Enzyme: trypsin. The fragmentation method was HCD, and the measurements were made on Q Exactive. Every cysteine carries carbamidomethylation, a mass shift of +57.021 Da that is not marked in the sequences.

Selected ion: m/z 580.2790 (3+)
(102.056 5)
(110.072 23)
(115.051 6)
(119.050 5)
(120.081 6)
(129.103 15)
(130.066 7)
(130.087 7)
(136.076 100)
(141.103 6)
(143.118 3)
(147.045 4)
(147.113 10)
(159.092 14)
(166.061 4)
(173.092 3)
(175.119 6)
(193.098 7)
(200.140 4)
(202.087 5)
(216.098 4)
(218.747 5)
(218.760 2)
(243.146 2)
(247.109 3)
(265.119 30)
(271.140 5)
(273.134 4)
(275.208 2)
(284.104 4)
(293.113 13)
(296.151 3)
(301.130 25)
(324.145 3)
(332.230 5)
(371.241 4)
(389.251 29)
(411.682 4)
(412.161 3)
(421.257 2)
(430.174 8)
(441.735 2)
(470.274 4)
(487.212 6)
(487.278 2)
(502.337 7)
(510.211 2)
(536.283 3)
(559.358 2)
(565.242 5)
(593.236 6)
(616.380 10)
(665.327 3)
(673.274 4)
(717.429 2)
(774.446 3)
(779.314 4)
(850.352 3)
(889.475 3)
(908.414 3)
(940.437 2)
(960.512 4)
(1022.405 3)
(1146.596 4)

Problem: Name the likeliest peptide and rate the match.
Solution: YEYHWADGTNIK[GG]K (secure)

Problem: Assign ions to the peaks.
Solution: 136.08 imm(Y), 265.12 a_2, 389.25 y_2, 301.13 internal-YH, 110.07 imm(H), 129.10 y_1-H2O, 159.09 imm(W), 293.11 b_2, 616.38 y_4, 147.11 y_1, 430.17 internal-EYH, 130.09 y_1-NH3, 502.34 y_3, 593.24 b_4, 487.21 internal-YHW, 565.24 a_4, 102.06 imm(E), 216.10 internal-TN, 960.51 y_8, 779.31 b_5, 1146.60 y_9, 470.27 internal-NIK[GG], 273.13 internal-YH-CO, 371.24 y_2-H2O, 774.45 y_6, 324.15 internal-HW, 412.16 internal-EYH-H2O, 1022.41 b_8, 889.48 y_7, 850.35 b_6, 296.15 internal-HW-CO, 717.43 y_5, 510.21 internal-HWAD

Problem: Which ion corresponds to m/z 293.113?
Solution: The ion b_2 gives the peak at m/z 293.113; it corresponds to the first 2 residues (YE), charge 1+.

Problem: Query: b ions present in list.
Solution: b2, b4, b5, b6 and b8.

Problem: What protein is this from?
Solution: MOB kinase activator 1A (MOB1A, Q9H8S9), residues 93 to 105 (shared; other genes: 1).

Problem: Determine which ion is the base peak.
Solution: At m/z 136.076: imm(Y), corresponding to the immonium ion of tyrosine.